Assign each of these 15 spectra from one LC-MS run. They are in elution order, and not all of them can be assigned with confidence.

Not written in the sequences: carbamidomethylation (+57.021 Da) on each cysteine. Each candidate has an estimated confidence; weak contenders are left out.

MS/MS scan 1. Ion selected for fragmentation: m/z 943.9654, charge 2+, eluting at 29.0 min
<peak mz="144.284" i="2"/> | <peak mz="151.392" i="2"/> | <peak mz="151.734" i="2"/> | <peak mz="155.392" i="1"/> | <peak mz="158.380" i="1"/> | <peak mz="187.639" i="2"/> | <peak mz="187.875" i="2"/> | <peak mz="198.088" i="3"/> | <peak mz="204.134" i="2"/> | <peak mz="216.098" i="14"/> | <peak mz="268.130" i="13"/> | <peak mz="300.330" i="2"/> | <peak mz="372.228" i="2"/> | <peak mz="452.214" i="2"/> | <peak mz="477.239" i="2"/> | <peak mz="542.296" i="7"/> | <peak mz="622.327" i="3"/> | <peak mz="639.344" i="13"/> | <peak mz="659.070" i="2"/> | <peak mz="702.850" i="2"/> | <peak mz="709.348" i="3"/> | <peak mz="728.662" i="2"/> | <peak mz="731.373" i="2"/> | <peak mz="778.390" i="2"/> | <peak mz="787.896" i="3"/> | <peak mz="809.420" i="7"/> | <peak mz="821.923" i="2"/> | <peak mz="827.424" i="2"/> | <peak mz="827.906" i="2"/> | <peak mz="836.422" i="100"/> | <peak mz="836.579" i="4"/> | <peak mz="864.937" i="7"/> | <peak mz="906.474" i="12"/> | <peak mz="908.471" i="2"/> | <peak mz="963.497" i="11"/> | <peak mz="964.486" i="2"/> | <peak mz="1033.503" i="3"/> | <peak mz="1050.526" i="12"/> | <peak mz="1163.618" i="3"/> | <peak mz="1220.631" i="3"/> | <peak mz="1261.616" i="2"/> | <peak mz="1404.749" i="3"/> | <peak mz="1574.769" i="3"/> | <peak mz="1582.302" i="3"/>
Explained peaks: 964.486 (y(9)), 836.422 (b(7)), 731.373 (y(6)-18), 1033.503 (b(10)-18), 198.088 (int GSA-18), 216.098 (int GSA)
Top hit: RRM[Oxidation]ATFGSAGSINYPDK
Match confidence: weak
Other contenders: nothing close

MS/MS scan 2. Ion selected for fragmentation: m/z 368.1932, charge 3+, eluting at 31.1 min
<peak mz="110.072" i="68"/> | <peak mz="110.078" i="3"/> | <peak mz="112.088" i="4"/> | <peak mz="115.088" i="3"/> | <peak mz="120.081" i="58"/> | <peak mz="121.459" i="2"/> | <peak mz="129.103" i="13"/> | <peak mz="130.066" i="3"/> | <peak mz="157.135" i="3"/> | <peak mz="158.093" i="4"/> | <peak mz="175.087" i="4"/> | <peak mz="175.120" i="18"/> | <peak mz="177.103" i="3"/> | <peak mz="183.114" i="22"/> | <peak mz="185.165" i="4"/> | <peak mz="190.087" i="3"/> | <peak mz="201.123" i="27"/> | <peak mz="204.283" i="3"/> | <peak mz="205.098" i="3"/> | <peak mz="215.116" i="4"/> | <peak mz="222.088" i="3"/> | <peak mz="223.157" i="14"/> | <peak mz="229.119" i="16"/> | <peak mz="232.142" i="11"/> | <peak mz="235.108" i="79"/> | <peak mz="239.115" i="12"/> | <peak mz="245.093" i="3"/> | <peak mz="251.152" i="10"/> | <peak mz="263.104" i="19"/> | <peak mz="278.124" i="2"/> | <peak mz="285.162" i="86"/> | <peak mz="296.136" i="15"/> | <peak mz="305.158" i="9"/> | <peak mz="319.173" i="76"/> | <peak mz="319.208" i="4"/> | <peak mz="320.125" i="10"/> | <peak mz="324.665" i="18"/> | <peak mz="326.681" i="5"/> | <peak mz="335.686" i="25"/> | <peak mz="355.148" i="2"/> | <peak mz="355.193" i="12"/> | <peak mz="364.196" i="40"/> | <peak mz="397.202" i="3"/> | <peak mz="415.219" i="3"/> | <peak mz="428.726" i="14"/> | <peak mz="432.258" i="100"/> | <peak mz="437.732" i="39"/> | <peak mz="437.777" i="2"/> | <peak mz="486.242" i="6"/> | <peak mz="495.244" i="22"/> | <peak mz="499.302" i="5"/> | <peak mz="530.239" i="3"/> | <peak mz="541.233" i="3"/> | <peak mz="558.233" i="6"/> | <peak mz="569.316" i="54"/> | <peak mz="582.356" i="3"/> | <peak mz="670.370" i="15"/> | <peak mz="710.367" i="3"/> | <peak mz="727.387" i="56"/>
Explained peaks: 175.120 (y(1) +R), 232.142 (y(2) +G), 319.173 (y(3) +S), 432.258 (y(4) +I), 569.316 (y(5) +H), 285.162 (y(5)^2), 670.370 (y(6) +T), 335.686 (y(6)^2), 727.387 (y(7) +G), 364.196 (y(7)^2), 437.732 (y(8)^2 +F), 495.244 (y(9)^2 +D), 229.119 (b(2) +ID), 158.093 (y(1)-17), 215.116 (y(2)-17), 326.681 (y(6)-18^2), 710.367 (y(7)-17), 355.193 (y(7)-18^2), 428.726 (y(8)-18^2), 486.242 (y(9)-18^2), 201.123 (a(2)), 177.103 (int FG-28), 205.098 (int FG), 223.157 (int HI-28), 235.108 (int DF-28), 239.115 (int TH), 251.152 (int HI), 263.104 (int DF), 278.124 (int GTH-18), 296.136 (int GTH), 320.125 (int DFG), 110.072 (imm(H)), 112.088 (imm(R-17)), 120.081 (imm(F))
Top hit: IDFGTHISGR
Match confidence: very strong
Other contenders: nothing close
Modified residues: none | Explained intensity: 88%

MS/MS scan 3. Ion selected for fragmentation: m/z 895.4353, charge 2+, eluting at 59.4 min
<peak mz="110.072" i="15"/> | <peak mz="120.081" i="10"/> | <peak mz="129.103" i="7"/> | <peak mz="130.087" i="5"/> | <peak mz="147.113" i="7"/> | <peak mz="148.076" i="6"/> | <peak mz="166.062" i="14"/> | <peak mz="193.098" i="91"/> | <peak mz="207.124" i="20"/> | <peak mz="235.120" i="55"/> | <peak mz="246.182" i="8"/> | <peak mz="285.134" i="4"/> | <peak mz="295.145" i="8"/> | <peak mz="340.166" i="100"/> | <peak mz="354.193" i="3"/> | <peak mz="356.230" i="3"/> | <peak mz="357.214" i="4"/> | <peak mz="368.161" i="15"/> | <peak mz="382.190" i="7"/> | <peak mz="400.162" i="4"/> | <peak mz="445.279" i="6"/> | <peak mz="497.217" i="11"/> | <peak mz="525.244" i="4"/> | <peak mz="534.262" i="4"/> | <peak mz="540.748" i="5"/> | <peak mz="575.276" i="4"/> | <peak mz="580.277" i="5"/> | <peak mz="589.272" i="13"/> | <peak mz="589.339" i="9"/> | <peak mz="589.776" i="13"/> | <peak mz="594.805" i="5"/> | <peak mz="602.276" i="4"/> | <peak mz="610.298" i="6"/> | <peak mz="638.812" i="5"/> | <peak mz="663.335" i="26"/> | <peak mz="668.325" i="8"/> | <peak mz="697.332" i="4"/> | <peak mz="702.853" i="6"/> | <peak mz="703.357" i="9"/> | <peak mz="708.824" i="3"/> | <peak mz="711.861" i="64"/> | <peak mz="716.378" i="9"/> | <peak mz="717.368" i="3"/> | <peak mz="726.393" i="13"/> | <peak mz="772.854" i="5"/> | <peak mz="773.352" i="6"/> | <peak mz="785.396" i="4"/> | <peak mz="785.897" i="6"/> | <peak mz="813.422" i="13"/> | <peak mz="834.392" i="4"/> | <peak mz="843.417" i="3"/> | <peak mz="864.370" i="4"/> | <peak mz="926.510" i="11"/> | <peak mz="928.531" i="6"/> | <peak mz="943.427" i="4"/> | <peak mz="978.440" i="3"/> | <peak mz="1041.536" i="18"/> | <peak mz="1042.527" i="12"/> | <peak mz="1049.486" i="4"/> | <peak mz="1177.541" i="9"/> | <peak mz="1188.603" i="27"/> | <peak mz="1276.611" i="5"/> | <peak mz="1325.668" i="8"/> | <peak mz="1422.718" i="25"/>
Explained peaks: 147.113 (y(1) +K), 864.370 (y(7)), 1276.611 (y(11)), 638.812 (y(11)^2), 702.853 (y(12)^2 +Q), 726.393 (b(7)), 813.422 (b(8) +S), 926.510 (b(9) +I), 129.103 (y(1)-18), 130.087 (y(1)-17), 368.161 (b(4)-18), 497.217 (b(5)-17), 610.298 (b(6)-17), 703.357 (y(12)^2 iso1)
Top hit: RDGGQLVSIESEDEQK
Match confidence: strong
Other contenders: nothing close
Modified residues: none | Explained intensity: 15%

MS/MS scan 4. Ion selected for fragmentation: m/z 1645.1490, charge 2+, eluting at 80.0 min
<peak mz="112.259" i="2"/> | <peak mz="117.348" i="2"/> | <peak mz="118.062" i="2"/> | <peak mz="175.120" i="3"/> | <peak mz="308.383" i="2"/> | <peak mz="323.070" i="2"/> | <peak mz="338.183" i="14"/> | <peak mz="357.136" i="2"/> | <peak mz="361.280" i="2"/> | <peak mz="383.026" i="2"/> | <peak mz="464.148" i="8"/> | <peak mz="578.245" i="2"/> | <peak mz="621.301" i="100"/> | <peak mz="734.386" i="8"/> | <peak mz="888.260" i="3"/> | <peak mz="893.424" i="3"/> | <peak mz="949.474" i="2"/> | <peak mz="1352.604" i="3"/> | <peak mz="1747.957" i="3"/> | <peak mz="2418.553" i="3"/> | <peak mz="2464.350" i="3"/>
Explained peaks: 175.120 (y(1) +R), 338.183 (y(2) +Y), 621.301 (y(5) +PGE), 734.386 (y(6) +I), 949.474 (y(8) +TN), 464.148 (b(4))
Top hit: SCTDIDECEDNPNICDGGQCTNIPGEYR
Match confidence: weak
Other contenders: nothing close

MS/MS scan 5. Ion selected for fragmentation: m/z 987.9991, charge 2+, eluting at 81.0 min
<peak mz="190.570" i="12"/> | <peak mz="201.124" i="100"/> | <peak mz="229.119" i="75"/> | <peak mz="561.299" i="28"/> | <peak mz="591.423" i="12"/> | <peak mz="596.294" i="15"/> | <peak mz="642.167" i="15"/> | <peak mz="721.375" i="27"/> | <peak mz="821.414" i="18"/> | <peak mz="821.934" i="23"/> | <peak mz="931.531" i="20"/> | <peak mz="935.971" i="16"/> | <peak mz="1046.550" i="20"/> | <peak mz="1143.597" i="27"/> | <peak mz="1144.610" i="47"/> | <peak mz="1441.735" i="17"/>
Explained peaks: 201.124 (b(2) +LS), 821.414 (b(8)), 1046.550 (b(10) +PK), 1143.597 (b(11) +P)
Top hit: LSTSTMSLPKPTEPPM[Oxidation]NK
Match confidence: weak
Other contenders: LSTSTM[Oxidation]SLPKPTEPPMNK (very weak)
These differ only in where the modification sits.

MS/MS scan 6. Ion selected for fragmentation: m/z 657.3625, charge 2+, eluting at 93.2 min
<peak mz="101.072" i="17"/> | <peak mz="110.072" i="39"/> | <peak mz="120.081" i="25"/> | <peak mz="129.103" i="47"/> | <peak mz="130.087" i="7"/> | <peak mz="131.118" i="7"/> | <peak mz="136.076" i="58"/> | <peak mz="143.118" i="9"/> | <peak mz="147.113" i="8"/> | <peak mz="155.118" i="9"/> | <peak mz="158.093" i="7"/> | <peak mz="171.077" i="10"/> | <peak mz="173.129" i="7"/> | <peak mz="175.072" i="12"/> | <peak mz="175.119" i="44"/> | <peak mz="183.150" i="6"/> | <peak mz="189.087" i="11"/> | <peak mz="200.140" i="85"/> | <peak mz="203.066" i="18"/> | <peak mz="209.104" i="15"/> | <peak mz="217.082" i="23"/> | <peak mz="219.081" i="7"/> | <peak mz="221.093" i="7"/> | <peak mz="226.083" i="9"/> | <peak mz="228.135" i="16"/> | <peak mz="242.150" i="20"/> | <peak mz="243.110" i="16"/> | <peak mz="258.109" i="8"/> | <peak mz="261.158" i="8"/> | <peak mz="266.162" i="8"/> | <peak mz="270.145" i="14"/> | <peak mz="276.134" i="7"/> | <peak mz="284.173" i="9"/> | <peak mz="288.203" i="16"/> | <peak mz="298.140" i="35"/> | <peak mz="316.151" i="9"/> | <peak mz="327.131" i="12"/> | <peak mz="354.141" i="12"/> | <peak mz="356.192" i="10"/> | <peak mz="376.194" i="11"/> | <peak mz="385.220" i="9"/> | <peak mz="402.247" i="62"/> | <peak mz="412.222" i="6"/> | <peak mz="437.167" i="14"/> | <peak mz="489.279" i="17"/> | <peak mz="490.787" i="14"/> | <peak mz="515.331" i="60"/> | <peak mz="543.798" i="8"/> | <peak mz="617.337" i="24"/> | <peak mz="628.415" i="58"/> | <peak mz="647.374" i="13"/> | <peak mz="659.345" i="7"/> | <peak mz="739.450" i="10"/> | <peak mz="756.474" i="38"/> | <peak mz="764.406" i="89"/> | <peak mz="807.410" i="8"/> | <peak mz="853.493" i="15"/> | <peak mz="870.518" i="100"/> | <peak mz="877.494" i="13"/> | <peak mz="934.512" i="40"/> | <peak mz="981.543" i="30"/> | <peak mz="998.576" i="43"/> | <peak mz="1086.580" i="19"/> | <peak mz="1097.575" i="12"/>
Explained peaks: 175.119 (y(1) +R), 288.203 (y(2) +I), 402.247 (y(3) +N), 515.331 (y(4) +I), 628.415 (y(5) +L), 756.474 (y(6) +Q), 870.518 (y(7) +N), 998.576 (y(8) +Q), 203.066 (b(2) +DS), 316.151 (b(3) +L), 158.093 (y(1)-17), 385.220 (y(3)-17), 739.450 (y(6)-17), 853.493 (y(7)-17), 981.543 (y(8)-17), 298.140 (b(3)-18), 175.072 (a(2)), 200.140 (int IN-28), 228.135 (int IN), 242.150 (int LQ), 243.110 (int QN), 356.192 (int LQN), 101.072 (imm(Q))
Top hit: DSLQNQLINIR
Match confidence: very strong
Other contenders: nothing close
Modified residues: none | Explained intensity: 52%

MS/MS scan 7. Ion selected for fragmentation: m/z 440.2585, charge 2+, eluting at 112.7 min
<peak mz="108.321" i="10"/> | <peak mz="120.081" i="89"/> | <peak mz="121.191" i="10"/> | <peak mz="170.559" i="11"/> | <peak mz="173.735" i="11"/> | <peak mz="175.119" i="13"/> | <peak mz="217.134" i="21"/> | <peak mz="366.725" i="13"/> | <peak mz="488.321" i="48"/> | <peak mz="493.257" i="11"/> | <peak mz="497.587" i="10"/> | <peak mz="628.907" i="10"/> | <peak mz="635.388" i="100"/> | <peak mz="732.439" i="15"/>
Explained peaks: 175.119 (y(1) +R), 488.321 (y(4) +LSI), 635.388 (y(5) +F), 732.439 (y(6) +P), 366.725 (y(6)^2), 217.134 (a(2)), 120.081 (imm(F))
Top hit: FPFLSIR
Match confidence: very strong
Other contenders: nothing close
Modified residues: none | Explained intensity: 81%

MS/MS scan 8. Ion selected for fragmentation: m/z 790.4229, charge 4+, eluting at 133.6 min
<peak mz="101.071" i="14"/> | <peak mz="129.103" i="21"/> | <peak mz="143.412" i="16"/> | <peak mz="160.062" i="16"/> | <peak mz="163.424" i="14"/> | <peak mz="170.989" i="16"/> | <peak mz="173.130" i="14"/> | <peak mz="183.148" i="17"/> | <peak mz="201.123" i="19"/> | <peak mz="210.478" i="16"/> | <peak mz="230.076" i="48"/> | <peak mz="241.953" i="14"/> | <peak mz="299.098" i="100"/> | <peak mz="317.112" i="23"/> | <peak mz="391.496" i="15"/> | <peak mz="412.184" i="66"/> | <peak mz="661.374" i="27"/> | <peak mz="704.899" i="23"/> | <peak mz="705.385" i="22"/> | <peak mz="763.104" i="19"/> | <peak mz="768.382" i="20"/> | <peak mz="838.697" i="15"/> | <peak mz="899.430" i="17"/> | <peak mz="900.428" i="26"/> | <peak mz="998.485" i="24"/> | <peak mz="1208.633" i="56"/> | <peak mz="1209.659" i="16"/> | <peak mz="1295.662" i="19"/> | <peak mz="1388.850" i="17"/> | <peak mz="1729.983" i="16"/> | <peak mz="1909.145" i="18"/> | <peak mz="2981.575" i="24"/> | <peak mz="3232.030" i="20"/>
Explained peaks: 768.382 (y(7)), 899.430 (y(8) +M), 998.485 (y(9) +V), 1208.633 (y(11) +PL), 1295.662 (y(12) +S), 230.076 (b(2) +DN), 317.112 (b(3) +S), 129.103 (y(1)-18), 299.098 (b(3)-18), 412.184 (b(4)-18), 173.130 (int SI-28), 201.123 (int SI)
Top hit: DNSILPPLDKEKGETLLSPLVMCGPHGLK
Match confidence: strong
Other contenders: nothing close
Modified residues: only the fixed ones | Explained intensity: 53%

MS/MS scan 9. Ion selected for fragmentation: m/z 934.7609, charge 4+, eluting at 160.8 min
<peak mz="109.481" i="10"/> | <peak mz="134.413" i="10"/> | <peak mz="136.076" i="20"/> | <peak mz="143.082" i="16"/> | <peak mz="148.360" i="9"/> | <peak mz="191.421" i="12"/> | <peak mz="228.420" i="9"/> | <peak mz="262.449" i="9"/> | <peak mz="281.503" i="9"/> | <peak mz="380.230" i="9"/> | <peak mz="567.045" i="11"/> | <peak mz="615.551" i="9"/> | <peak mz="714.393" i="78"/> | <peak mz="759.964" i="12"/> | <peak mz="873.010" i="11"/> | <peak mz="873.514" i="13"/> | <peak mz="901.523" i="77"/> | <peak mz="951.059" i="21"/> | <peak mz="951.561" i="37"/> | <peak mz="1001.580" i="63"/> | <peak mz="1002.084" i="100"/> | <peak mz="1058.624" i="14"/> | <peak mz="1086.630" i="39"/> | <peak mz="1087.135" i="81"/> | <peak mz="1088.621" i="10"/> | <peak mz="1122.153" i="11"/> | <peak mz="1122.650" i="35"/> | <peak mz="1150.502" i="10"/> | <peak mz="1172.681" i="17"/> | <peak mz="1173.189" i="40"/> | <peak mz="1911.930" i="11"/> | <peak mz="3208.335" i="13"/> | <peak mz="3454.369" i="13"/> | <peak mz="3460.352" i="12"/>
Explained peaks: 714.393 (y(6)), 873.010 (y(15)^2), 901.523 (y(16)^2 +G), 951.059 (y(17)^2 +V), 1001.580 (y(18)^2 +T), 1086.630 (y(20)^2 +GL), 1122.153 (y(21)^2 +A), 1172.681 (y(22)^2 +T), 136.076 (imm(Y)), 873.514 (y(15)^2 iso1), 951.561 (y(17)^2 iso1), 1002.084 (y(18)^2 iso1), 1087.135 (y(20)^2 iso1), 1173.189 (y(22)^2 iso1)
Top hit: SMGNLLEKENYLTAGLTVGQVRPLVPLQPVTQNR
Match confidence: weak
Other contenders: nothing close

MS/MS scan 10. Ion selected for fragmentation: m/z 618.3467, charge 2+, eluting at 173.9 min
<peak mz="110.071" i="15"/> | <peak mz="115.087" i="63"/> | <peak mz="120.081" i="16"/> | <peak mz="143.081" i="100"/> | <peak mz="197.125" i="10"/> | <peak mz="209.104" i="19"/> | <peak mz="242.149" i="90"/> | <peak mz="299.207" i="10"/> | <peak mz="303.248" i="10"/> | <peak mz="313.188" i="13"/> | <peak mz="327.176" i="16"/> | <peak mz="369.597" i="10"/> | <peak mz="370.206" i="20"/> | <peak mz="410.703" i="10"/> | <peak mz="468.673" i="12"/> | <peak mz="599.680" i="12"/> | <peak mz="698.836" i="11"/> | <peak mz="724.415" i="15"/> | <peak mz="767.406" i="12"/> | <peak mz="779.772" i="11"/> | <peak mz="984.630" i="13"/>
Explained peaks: 143.081 (b(2) +AA), 242.149 (b(3) +V), 370.206 (b(4) +Q), 115.087 (a(2))
Top hit: AAVQKAIPM[Oxidation]YK
Match confidence: strong
Other contenders: nothing close
Modified residues: oxidation on M9 | Explained intensity: 56%

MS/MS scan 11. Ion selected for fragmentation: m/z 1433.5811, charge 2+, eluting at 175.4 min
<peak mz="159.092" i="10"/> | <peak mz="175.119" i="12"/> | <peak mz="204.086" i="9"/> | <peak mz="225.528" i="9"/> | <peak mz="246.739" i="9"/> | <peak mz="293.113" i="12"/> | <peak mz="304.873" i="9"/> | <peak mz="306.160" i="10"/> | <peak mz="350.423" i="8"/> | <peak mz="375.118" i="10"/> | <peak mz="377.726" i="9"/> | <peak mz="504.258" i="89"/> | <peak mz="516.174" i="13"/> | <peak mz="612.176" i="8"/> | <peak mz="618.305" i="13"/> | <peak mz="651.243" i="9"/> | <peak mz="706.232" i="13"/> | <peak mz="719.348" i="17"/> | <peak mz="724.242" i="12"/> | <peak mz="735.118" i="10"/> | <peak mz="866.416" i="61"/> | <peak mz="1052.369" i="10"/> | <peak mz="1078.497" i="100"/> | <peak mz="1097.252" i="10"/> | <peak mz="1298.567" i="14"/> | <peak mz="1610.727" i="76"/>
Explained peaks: 175.119 (y(1) +R), 306.160 (y(2) +M), 504.258 (y(4) +PT), 618.305 (y(5) +N), 719.348 (y(6) +T), 866.416 (y(7) +F), 1078.497 (y(9) +PD), 1298.567 (y(11) +GY), 1610.727 (y(15)), 375.118 (b(4)), 724.242 (b(7) +YEG), 706.232 (b(7)-18), 293.113 (int YE), 159.092 (imm(W))
Top hit: DGSDYEGWCWPGSAGYPDFTNPTMR
Match confidence: strong
Other contenders: nothing close
Modified residues: only the fixed ones | Explained intensity: 80%

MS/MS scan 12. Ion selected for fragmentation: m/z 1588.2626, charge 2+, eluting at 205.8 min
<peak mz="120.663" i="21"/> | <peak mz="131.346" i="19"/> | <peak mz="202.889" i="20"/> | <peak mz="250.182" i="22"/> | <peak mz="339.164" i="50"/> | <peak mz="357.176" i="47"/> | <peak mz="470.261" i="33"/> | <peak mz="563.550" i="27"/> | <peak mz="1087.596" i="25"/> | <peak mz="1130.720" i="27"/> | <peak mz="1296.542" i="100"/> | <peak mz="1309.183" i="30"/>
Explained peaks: 1296.542 (y(11)), 357.176 (b(3) +EVQ), 470.261 (b(4) +L), 339.164 (b(3)-18)
Top hit: EVQLEEDPDLQLPFLLPEDGYSCDVVR
Match confidence: weak
Other contenders: nothing close

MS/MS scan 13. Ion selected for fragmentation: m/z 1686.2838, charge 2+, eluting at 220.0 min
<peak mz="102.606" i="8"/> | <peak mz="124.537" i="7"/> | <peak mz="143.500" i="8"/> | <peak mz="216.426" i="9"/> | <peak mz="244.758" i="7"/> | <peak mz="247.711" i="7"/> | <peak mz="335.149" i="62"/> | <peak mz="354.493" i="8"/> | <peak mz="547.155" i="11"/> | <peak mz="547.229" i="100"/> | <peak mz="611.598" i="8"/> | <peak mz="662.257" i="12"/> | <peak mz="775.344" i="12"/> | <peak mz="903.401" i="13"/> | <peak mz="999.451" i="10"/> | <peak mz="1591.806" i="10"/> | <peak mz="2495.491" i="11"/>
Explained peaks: 335.149 (y(2) +CR), 547.229 (y(4) +PD), 662.257 (y(5) +D), 775.344 (y(6) +L), 903.401 (y(7) +Q), 999.451 (y(8)-17)
Top hit: ELGFSSNLLCSSCDLLGQFNLLQLDPDCR
Match confidence: weak
Other contenders: nothing close

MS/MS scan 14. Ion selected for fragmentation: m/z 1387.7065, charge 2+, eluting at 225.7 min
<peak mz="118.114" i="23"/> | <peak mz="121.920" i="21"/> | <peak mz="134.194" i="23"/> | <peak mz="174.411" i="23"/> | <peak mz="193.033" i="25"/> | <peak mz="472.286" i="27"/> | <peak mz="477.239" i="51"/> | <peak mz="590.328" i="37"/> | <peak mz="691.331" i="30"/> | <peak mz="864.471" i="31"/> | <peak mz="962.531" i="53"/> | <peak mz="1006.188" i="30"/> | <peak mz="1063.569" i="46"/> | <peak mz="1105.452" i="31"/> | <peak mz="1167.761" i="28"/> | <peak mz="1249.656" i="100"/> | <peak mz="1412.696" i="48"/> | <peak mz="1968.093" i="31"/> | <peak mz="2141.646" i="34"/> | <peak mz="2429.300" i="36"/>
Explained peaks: 477.239 (y(4)), 590.328 (y(5) +I), 962.531 (y(9)), 1063.569 (y(10) +T), 1249.656 (y(11) +W), 1412.696 (y(12) +Y), 691.331 (b(6))
Top hit: FSLDDLLTNVMLYWTTGTIISSQR
Match confidence: strong
Other contenders: nothing close
Modified residues: none | Explained intensity: 50%

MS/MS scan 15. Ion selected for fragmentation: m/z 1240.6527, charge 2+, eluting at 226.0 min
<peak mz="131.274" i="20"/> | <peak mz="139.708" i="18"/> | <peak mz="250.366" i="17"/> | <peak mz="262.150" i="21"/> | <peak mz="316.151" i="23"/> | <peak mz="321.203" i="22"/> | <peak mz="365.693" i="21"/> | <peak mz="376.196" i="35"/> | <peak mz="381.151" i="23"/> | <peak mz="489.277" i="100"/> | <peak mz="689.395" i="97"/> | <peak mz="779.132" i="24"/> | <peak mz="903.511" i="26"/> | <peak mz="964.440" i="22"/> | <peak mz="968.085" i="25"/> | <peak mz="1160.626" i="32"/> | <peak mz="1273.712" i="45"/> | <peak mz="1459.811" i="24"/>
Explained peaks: 262.150 (y(2) +SR), 376.196 (y(3) +N), 489.277 (y(4) +L), 689.395 (y(6) +TV), 903.511 (y(8) +TI), 1160.626 (y(10) +EQ), 1273.712 (y(11) +I), 1459.811 (y(12) +W), 316.151 (int SDL)
Top hit: YSGLASDLLTWIEQTITVLNSR
Match confidence: strong
Other contenders: nothing close
Modified residues: none | Explained intensity: 68%

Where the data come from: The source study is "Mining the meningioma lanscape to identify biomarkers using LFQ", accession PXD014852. Sample: Homo sapiens. Sample details: material: brain tumor tissue; clinical group: meningioma. Digestion: trypsin. For these measurements the instrument was Q Exactive and fragmentation was done by HCD.